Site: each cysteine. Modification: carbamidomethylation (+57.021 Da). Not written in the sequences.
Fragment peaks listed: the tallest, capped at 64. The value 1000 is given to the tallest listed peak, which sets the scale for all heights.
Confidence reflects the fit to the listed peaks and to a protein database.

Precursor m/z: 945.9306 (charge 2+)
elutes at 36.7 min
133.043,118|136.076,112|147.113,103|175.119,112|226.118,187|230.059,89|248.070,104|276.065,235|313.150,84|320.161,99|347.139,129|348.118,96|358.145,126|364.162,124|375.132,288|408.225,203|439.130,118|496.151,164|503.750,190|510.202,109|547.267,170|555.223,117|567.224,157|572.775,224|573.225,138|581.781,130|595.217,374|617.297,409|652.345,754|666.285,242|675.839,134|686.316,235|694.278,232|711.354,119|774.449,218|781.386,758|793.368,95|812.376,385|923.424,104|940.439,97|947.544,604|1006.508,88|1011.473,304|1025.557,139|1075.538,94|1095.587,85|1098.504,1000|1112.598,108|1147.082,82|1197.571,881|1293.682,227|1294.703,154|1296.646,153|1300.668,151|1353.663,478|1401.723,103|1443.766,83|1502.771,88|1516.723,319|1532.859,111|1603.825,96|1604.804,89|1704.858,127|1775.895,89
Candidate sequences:
1. VN[+0.9840]CYGVVSAQCPFGGFK, confident, 99%
Mods: deamidation on N2; Elemental formula: C84H123N21O25S2; Calculated monoisotopic mass: 1889.8440 Da; Intensity explained: 49%; Organism: Homo sapiens; Neutral mass: 1889.847 Da; Order taken from the database: V1-C3, P12-F13, G14-F16
Peaks accounted for: 147.113 is y1 | 408.225 is y4 | 652.345 is y6 | 812.376 is y7 | 940.439 is y8 | 1011.473 is y9 | 1098.504 is y10 | 1197.571 is y11 | 1296.646 is y12 | 1353.663 is y13 | 1516.723 is y14 | 375.132 is b3 | 595.217 is b5 | 347.139 is a3 | 567.224 is a5 | 248.070 is internal-N[+0.9840]C-CO | 276.065 is internal-N[+0.9840]C | 320.161 is internal-YGV | 439.130 is internal-N[+0.9840]CY | 496.151 is internal-N[+0.9840]CYG | 133.043 is C(cam) immonium | 136.076 is Y immonium
Looks chimeric with: PPQAASTGAPQSSAVAAAAATTTATTTTTSSGGHPLEFLR (4+), giving 175.119 is y1 | 774.449 is y6 | 781.386 is b9 | 1025.557 is y9 | 1300.668 is y12 | 1704.858 is y16 | 1775.895 is y17

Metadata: The analysed material came from Homo sapiens. Experimental condition: run type: fraction series; strain: Hep3B; material: cells; health: hepatocellular carcinoma; method: Q Exactive, data-dependent LC-MS/MS; fraction: fraction 10. Peptide fragmentation: HCD.